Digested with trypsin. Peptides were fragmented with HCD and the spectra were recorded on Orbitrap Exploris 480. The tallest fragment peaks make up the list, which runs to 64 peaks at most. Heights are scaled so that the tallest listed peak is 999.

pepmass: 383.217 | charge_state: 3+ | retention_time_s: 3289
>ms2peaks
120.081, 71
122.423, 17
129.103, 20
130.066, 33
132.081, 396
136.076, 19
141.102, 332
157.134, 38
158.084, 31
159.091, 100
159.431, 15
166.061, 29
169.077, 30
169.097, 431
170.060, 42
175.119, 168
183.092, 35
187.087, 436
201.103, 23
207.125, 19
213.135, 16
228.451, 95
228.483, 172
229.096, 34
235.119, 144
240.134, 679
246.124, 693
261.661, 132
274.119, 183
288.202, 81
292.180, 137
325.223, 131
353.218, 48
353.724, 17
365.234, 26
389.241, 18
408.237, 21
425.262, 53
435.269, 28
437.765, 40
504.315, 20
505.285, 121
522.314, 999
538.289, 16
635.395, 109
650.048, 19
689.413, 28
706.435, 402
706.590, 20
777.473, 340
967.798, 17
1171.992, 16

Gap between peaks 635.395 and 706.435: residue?
The observed gap, 71.040, agrees with the residue mass of alanine (A), 71.037.

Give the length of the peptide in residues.
Peptide length = 10 residues.

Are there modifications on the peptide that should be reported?
None to report.

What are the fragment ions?
int PA-CO = 141.102, immonium W = 159.091, int PA = 169.097, y_1 = 175.119, int PH-CO = 207.125, y_3²⁺ = 213.135, int PH = 235.119, int PAA = 240.134, a_2 = 246.124, y_4²⁺ = 261.661, b_2 = 274.119, y_2 = 288.202, y_8³⁺ = 292.180, int PAAI = 353.218, y_6²⁺ = 353.724, y_7²⁺ = 389.241, y_3-NH3 = 408.237, y_3 = 425.262, y_8²⁺ = 437.765, y_4-NH3 = 505.285, y_4 = 522.314, y_5 = 635.395, y_6-NH3 = 689.413, y_6 = 706.435, y_7 = 777.473

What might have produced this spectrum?
SWPAAIPHLR 99%